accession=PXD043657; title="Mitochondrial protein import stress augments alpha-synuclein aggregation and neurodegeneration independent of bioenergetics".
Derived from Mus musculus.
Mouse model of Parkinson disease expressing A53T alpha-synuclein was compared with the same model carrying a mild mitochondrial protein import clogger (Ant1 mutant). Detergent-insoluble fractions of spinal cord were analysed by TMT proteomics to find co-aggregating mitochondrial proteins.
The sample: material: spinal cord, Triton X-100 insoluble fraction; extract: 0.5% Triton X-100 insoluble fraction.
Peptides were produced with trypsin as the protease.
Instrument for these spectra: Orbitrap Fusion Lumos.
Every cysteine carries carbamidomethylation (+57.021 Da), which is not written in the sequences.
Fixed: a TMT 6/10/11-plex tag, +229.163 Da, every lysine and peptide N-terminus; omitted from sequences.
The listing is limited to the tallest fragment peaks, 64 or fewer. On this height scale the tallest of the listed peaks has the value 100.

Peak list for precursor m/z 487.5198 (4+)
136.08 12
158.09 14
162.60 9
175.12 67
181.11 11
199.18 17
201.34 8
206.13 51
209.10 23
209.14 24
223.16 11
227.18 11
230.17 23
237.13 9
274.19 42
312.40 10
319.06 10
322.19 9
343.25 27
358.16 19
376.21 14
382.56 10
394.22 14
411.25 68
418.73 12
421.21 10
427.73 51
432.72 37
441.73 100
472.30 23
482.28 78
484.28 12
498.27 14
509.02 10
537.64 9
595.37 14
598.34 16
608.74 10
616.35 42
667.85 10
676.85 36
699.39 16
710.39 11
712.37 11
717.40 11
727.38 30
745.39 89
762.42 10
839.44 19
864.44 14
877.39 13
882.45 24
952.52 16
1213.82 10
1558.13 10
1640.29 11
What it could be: none found